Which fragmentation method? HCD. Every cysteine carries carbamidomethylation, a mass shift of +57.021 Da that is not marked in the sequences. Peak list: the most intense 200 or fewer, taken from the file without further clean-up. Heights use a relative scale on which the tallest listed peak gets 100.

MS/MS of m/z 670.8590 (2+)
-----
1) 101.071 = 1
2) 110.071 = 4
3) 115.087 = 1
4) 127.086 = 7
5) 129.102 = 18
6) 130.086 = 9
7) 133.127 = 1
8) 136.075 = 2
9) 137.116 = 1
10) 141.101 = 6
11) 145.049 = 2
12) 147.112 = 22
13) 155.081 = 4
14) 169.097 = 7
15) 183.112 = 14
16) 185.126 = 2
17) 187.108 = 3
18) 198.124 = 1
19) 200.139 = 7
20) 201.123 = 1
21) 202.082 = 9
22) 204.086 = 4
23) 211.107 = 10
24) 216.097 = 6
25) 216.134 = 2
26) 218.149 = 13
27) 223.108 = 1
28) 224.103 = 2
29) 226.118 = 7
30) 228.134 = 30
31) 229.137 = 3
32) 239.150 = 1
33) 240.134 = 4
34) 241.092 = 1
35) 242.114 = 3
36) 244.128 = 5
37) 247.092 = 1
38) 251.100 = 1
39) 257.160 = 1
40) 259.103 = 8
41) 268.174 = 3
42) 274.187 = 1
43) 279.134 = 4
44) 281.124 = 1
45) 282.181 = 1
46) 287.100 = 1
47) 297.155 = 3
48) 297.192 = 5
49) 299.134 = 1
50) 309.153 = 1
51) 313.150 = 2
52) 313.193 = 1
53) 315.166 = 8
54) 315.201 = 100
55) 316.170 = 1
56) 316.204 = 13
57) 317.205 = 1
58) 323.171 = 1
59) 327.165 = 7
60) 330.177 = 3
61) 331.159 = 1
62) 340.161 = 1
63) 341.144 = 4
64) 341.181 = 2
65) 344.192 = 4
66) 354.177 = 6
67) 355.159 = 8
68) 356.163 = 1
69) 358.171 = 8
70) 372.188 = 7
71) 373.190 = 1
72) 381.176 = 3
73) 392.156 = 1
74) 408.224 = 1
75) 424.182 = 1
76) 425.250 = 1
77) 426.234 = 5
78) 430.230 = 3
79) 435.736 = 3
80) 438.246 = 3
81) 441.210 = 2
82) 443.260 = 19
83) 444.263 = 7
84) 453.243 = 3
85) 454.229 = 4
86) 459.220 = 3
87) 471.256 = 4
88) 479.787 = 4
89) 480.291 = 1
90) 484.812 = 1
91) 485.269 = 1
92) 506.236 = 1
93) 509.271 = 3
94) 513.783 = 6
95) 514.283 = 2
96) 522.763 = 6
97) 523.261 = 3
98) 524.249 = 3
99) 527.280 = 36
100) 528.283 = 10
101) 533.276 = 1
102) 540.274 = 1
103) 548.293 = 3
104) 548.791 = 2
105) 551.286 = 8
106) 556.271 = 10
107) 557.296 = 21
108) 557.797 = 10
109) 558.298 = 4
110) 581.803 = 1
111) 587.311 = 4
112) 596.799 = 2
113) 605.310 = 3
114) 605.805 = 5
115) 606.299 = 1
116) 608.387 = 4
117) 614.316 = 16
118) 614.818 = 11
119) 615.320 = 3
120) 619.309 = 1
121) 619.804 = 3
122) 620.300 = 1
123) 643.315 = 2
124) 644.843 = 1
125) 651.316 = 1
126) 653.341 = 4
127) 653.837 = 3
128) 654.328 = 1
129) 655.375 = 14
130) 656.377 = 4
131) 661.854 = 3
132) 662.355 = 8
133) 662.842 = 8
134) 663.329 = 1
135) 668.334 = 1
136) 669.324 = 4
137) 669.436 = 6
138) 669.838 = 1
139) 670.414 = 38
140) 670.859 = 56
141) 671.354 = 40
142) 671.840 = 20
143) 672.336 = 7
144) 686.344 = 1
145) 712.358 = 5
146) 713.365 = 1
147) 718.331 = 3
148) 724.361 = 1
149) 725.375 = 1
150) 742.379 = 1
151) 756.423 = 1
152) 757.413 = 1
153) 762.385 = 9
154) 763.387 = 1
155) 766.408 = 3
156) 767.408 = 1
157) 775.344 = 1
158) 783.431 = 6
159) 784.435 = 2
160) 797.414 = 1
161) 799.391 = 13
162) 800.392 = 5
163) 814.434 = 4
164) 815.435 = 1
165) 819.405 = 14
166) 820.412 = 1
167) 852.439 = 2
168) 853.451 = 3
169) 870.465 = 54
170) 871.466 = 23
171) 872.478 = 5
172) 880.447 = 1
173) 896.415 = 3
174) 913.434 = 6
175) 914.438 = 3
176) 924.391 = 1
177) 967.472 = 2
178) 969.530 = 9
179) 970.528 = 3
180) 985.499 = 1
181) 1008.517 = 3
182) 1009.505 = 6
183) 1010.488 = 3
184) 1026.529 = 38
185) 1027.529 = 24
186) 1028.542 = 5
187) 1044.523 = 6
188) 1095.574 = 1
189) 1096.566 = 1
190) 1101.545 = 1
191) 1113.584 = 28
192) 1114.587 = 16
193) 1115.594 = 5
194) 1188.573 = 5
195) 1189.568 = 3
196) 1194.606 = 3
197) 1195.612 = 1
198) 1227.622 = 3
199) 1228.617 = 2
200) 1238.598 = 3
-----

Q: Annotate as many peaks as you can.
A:
  147.11 y1
  218.15 y2
  315.20 y3
  430.23 y4
  527.28 y5
  655.38 y6
  783.43 y7
  870.47 y8
  435.74 y8++
  969.53 y9
  485.27 y9++
  513.78 y10++
  1113.58 y11
  557.30 y11++
  1227.62 y12
  614.32 y12++
  228.13 b2
  315.17 b3
  372.19 b4
  471.26 b5
  686.34 b7
  814.43 b8
  1026.53 b10
  1194.61 b12
  129.10 y1-H2O
  130.09 y1-NH3
  201.12 y2-NH3
  297.19 y3-H2O
  509.27 y5-H2O
  766.41 y7-NH3
  1095.57 y11-H2O
  1096.57 y11-NH3
  548.29 y11-H2O++
  605.31 y12-H2O++
  605.81 y12-NH3++
  211.11 b2-NH3
  297.16 b3-H2O
  354.18 b4-H2O
  355.16 b4-NH3
  453.24 b5-H2O
  454.23 b5-NH3
  540.27 b6-H2O
  668.33 b7-H2O
  797.41 b8-NH3
  1008.52 b10-H2O
  200.14 a2
  344.19 a4
  443.26 a5
  661.85 parent-H2O++
  670.86 parent++
  141.10 PA-CO internal
  169.10 PA internal
  187.11 VS internal
  202.08 NS internal
  216.10 SQ internal
  226.12 SGV-H2O internal
  241.09 NSG-H2O internal
  244.13 SGV internal
  257.16 QK internal
  259.10 NSG internal
  331.16 SGVS internal
  341.18 KPD internal
  358.17 NSGV internal
  381.18 PDPA internal
  101.07 imm. Q
  229.14 b2 M+1
  316.17 b3 M+1
  316.20 y3 M+1
  317.21 y3 M+2
  356.16 b4-NH3 M+1
  373.19 b4 M+1
  444.26 a5 M+1
  514.28 y10++ M+1
  528.28 y5 M+1
  548.79 y11-H2O++ M+1
  557.80 y11++ M+1
  558.30 y11++ M+2
  614.82 y12++ M+1
  615.32 y12++ M+2
  656.38 y6 M+1
  767.41 y7-NH3 M+1
  784.44 y7 M+1
  815.44 b8 M+1
  871.47 y8 M+1
  970.53 y9 M+1
  1027.53 b10 M+1
  1114.59 y11 M+1
  1115.59 y11 M+2
  1195.61 b12 M+1
  1228.62 y12 M+1

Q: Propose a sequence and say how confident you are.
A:
1. LNSGVSQKPDPAK	0.99

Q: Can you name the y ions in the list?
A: y1, y2, y3, y4, y5, y6, y7, y8, y9, y10, y11 and y12.

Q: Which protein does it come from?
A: DNA topoisomerase 2-alpha (TOP2A, P11388), residues 1447 to 1459.

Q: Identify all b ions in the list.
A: b2, b3, b4, b5, b7, b8, b10 and b12.